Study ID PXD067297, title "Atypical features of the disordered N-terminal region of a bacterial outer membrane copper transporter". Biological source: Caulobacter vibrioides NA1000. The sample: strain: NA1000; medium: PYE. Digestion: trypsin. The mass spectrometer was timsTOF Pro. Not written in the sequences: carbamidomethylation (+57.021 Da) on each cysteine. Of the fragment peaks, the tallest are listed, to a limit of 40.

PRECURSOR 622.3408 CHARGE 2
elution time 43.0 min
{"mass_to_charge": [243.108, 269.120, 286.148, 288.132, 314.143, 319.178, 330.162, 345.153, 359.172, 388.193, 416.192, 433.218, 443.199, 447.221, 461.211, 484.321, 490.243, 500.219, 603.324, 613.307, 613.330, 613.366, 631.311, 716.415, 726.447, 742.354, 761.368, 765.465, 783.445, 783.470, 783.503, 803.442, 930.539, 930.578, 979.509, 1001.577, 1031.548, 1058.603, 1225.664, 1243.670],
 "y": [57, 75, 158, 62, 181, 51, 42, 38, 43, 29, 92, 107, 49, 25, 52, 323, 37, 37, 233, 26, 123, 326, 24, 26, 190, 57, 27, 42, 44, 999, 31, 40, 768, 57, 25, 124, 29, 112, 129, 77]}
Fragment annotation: 484.321 y4 | 613.366 y5 | 726.447 y6 | 783.470 y7 | 930.539 y8 | 1001.577 y9 | 1058.603 y10 | 243.108 b4 | 314.143 b5 | 461.211 b6 | 631.311 b8 | 765.465 y7-H2O | 443.199 b6-H2O | 500.219 b7-H2O | 613.307 b8-H2O | 742.354 b9-H2O | 286.148 a5 | 433.218 a6 | 603.324 a8 | 613.330 precursor-H2O++ | 1243.670 precursor | 447.221 internal-FGLE
Likeliest peptide: GGAGAFGLEPLVR
Certainty: 99%
Could also be: none
PTMs: none; Monoisotopic mass: 1242.6721 Da; Share of listed intensity explained: 82%; Bond coverage: 7 of 12; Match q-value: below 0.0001; From protein: Chemotaxis protein CheA (cheAI, A0A0H3C5E9); Neutral mass: 1242.667 Da; Order not fixed by the main ion series: G1-A3, P10-R13